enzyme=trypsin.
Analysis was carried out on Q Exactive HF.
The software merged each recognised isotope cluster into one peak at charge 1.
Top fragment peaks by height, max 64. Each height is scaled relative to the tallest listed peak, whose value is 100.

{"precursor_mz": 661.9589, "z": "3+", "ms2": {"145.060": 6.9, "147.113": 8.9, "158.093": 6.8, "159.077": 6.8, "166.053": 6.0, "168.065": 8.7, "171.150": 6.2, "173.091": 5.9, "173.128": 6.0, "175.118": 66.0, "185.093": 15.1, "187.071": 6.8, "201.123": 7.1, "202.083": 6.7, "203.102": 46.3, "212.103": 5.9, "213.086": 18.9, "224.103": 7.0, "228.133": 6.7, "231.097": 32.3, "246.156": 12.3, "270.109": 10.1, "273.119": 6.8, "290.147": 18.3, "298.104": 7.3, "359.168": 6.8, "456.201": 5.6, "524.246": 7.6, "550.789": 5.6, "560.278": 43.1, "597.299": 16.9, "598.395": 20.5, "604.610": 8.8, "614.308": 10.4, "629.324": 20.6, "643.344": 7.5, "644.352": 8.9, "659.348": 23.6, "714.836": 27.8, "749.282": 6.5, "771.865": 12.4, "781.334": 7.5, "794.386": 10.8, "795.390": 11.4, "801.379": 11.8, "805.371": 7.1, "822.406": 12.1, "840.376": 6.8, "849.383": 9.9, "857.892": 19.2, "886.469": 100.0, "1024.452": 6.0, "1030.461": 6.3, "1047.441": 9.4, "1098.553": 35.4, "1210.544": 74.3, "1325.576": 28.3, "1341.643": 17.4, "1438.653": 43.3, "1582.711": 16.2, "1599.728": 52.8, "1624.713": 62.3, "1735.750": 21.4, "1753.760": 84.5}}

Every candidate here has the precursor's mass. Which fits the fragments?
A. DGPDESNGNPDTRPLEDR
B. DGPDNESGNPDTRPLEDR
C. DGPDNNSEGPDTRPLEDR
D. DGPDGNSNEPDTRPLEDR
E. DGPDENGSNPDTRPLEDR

Answer: D, DGPDGNSNEPDTRPLEDR.

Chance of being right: 99%
What each peak is:
145.060 → a(2)
158.093 → y(1)-NH3
175.118 → y(1)
270.109 → b(3)
273.119 → y(2)-NH3
290.147 → y(2)
604.610 → y(16)^3
614.308 → y(10)^2
629.324 → y(5)
714.836 → y(12)^2
771.865 → y(13)^2
849.383 → y(15)-NH3^2
857.892 → y(15)^2
886.469 → y(7)
1098.553 → y(9)
1341.643 → y(11)
1582.711 → y(14)-NH3
1599.728 → y(14)